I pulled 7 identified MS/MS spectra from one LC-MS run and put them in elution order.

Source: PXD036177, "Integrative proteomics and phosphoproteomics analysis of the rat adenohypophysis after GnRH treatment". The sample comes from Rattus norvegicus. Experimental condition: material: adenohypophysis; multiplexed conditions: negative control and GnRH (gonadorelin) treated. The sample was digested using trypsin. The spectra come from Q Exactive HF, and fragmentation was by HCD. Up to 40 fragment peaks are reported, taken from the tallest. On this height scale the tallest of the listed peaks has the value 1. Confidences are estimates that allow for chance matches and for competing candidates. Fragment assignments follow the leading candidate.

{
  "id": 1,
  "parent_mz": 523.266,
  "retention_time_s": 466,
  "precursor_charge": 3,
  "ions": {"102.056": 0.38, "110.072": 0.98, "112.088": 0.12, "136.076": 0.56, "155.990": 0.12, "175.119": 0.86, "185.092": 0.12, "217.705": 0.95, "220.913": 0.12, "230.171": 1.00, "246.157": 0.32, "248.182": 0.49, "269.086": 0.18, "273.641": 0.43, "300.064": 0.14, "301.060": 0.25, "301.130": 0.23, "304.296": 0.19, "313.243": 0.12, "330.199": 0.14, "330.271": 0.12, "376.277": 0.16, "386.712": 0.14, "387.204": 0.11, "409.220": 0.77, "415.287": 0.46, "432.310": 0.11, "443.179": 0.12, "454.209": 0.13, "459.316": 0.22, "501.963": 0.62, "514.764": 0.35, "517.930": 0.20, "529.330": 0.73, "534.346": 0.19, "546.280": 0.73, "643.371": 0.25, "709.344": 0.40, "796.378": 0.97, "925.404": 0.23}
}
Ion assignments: 175.119 is y1, 246.157 is y2, 409.220 is y3, 546.280 is y4, 273.641 is y4 2+, 709.344 is y5, 796.378 is y6, 415.287 is b2, 529.330 is b3, 643.371 is b4, 386.712 is b5 2+, 454.209 is y7-H2O 2+, 330.271 is a1, 301.130 is int. YH, 102.056 is immonium E, 110.072 is immonium H, 112.088 is immonium R-NH3, 136.076 is immonium Y, 230.171 is intact tag
Call: K(+229.16)GNNESYHYAR (near certain, 99%)
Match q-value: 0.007 | Protein match: 1,4-alpha-glucan branching enzyme (Gbe1, A0A0G2JTB2) | Measured neutral mass: 1566.776 Da

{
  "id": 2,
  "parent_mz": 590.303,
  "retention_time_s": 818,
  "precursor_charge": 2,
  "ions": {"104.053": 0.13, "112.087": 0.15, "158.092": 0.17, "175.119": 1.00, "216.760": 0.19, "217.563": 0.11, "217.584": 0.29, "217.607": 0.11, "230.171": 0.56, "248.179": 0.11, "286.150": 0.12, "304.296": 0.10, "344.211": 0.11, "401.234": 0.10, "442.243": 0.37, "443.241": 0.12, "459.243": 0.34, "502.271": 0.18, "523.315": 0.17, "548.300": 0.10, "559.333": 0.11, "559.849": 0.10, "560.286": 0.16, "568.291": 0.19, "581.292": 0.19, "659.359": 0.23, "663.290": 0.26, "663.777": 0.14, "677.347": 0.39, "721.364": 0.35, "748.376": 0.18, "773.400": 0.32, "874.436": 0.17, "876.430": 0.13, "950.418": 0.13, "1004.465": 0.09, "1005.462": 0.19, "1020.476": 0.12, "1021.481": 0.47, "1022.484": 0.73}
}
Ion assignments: 175.119 is y1, 721.364 is y6, 344.211 is b1, 459.243 is b2, 560.286 is b3, 659.359 is b4, 773.400 is b5, 874.436 is b6, 158.092 is y1-NH3, 581.292 is p-H2O 2+, 104.053 is immonium M, 112.087 is immonium R-NH3, 230.171 is intact tag
Call: (+229.16)-NN(+0.98)TVNTMR (near certain, 99%)
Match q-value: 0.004 | Measured neutral mass: 1178.591 Da

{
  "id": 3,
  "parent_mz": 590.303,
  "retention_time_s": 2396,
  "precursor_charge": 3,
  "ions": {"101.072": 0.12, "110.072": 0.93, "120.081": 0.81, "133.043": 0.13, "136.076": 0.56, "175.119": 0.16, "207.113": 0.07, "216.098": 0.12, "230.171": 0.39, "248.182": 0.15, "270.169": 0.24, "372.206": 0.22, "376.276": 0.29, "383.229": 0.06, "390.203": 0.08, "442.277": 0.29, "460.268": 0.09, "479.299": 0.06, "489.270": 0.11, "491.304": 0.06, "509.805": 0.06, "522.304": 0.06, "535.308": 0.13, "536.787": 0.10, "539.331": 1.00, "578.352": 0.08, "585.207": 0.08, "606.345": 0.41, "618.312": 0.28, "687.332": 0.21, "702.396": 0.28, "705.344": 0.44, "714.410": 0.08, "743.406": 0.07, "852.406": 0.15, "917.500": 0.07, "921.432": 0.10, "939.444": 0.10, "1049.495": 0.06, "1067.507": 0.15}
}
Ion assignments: 175.119 is y1, 442.277 is y4, 539.331 is y5, 270.169 is y5 2+, 702.396 is y6, 390.203 is b1, 489.270 is b2, 618.312 is b3, 705.344 is b4, 852.406 is b5, 939.444 is b6, 1067.507 is b7, 522.304 is y5-NH3, 687.332 is b4-H2O, 921.432 is b6-H2O, 1049.495 is b7-H2O, 216.098 is int. SQ, 101.072 is immonium Q, 120.081 is immonium F, 133.043 is immonium C(cam), 136.076 is immonium Y, 230.171 is intact tag
Call: (+229.16)-C(+57.02)VESFSQYPPLGR (near certain, 99%)
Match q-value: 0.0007 | Measured neutral mass: 1767.887 Da

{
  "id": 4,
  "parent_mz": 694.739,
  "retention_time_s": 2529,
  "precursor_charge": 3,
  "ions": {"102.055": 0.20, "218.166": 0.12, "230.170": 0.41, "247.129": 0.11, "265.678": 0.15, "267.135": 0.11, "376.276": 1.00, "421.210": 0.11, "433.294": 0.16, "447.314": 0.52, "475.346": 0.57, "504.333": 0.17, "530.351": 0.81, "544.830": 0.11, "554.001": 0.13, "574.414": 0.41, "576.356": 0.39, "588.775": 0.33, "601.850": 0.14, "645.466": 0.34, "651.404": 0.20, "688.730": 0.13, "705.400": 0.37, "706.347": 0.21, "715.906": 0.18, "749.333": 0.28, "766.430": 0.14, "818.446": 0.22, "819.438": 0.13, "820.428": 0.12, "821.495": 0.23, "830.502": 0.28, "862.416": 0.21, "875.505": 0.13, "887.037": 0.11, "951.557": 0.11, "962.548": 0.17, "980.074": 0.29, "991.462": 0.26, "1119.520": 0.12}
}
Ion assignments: 376.276 is y1, 504.333 is y2, 651.404 is y3, 766.430 is y4, 544.830 is b5 2+, 601.850 is b6 2+, 715.906 is b8 2+, 688.730 is p-NH3 3+, 102.055 is immonium E, 230.170 is intact tag
Call: (+229.16)-K(+229.16)WVSENLDFQK(+229.16) picked at isotope +1 (near certain, 99%)
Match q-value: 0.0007 | Protein match: Endoplasmic reticulum mannosyl-oligosaccharide 1,2-alpha-mannosidase (Man1b1, B2GUY0) | Measured neutral mass: 2081.195 Da (M+1 peak)

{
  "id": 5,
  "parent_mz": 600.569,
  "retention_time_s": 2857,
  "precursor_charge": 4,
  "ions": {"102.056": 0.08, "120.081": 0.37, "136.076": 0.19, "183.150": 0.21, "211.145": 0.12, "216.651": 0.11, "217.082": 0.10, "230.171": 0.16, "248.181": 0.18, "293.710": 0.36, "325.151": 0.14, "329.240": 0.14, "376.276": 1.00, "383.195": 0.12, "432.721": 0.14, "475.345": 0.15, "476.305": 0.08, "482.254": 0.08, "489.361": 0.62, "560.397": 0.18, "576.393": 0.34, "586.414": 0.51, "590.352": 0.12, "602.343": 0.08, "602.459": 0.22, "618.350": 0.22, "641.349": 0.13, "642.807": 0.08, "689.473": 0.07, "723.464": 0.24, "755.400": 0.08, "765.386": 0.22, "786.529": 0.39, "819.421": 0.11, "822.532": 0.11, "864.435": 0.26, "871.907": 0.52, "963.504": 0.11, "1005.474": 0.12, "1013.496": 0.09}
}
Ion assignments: 376.276 is y1, 489.361 is y2, 586.414 is y3, 293.710 is y3 2+, 641.349 is y10 2+, 755.400 is y12 2+, 329.240 is b1, 476.305 is b2, 590.352 is b3, 819.421 is b5, 1005.474 is b7, 183.150 is int. PL-CO, 211.145 is int. PL, 120.081 is immonium F, 230.171 is intact tag
Call: (+229.16)-VFNNDADLSGITEDAPLK(+229.16) with a sodium ion in place of a proton (+21.982 Da) (unlocalised) (very likely, 90%)
Protein match: Alpha-1-antiproteinase (Serpina1, P17475) | Measured neutral mass: 2398.247 Da

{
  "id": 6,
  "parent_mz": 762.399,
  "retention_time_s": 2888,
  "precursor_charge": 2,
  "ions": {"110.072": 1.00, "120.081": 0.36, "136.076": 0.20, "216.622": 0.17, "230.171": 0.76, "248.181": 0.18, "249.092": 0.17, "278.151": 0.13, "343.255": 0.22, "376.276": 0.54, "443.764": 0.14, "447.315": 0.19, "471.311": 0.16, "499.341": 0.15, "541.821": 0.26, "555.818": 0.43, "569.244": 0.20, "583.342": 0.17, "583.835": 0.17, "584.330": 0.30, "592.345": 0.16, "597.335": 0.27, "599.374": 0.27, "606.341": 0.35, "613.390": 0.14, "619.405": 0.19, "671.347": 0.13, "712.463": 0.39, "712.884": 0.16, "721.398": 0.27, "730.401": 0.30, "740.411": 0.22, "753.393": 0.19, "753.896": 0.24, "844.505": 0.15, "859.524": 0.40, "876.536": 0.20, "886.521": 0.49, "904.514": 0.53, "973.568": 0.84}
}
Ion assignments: 343.255 is b1, 471.311 is b2, 599.374 is b3, 712.463 is b4, 859.524 is b5, 973.568 is b6, 555.818 is b7 2+, 606.341 is b8 2+, 597.335 is b8-H2O 2+, 671.347 is b9-NH3 2+, 730.401 is p-CH4SO 2+, 753.393 is p-H2O 2+, 249.092 is int. TM(+15.99), 110.072 is immonium H, 120.081 is immonium F, 230.171 is intact tag, 753.896 is p-H2O 2+ isotope
Call: (+229.16)-LQQLFNHTM(+15.99)F (near certain, 99%)
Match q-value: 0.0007 | Measured neutral mass: 1522.783 Da

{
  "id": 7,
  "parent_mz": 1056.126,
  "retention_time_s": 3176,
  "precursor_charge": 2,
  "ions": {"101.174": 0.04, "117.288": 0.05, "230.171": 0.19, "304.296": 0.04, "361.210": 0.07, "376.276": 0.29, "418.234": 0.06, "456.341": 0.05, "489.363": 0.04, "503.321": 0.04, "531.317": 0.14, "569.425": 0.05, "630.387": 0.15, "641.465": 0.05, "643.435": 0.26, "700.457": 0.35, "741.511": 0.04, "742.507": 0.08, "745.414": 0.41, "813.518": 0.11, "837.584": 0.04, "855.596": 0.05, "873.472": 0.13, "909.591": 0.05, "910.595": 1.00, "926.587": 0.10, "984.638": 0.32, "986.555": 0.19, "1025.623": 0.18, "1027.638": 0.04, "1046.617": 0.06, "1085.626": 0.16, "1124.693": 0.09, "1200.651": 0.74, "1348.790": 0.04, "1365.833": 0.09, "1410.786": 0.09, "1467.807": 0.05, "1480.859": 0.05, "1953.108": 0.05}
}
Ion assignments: 376.276 is y1, 489.363 is y2, 643.435 is y4, 700.457 is y5, 910.595 is y7, 1025.623 is y8, 1124.693 is y9, 1365.833 is y11, 1480.859 is y12, 361.210 is b1, 418.234 is b2, 531.317 is b3, 630.387 is b4, 745.414 is b5, 873.472 is b6, 986.555 is b7, 1085.626 is b8, 1200.651 is b9, 1410.786 is b11, 1467.807 is b12, 503.321 is a3, 1046.617 is p-H2O 2+, 230.171 is intact tag
Call: (+229.16)-MGLVDQLVDPLGPGIK(+229.16) picked at isotope +1 (near certain, 99%)
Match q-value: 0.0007 | Protein match: Trifunctional enzyme subunit alpha, mitochondrial (Hadha, Q64428) | Measured neutral mass: 2110.237 Da (M+1 peak)